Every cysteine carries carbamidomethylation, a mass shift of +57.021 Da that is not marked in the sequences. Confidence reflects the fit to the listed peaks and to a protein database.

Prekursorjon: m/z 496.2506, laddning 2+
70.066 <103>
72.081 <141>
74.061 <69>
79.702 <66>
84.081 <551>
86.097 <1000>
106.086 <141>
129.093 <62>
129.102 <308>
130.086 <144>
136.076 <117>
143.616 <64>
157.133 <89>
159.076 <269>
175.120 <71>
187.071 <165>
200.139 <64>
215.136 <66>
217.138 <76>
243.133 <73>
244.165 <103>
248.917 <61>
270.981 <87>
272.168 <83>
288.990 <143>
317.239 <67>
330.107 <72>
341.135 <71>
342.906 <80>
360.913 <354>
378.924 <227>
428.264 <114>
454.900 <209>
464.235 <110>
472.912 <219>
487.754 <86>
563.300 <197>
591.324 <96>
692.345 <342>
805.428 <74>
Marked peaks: y4 at 464.235; y5 +V at 563.300; y6 +E at 692.345; y7 +I at 805.428; b2 +DA at 187.071; y1-H2O at 129.102; y1-NH3 at 130.086; a2 at 159.076; immonium V at 72.081; immonium T at 74.061; immonium K-NH3 at 84.081; immonium L/I at 86.097
Candidate peptides:
- DAIEVESTK 99%
PTMs: none; Error: -0.3 ppm; Explained intensity: 52%; Cleavages seen: 4 of 8; Source protein: Lipoprotein (BATR1942_14285, A0ABN3ZES5); Protein positions: 215-223; Order not fixed by the main ion series: D1-A2, E6-K9

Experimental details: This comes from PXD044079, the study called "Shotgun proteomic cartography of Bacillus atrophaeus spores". The sample material stems from Bacillus atrophaeus ATCC 9372. Sample details: strain: ATCC 9372; material: spores; extract: SDS-PAGE single band, trypsin digest. Digestion: trypsin. The data come from Q Exactive HF.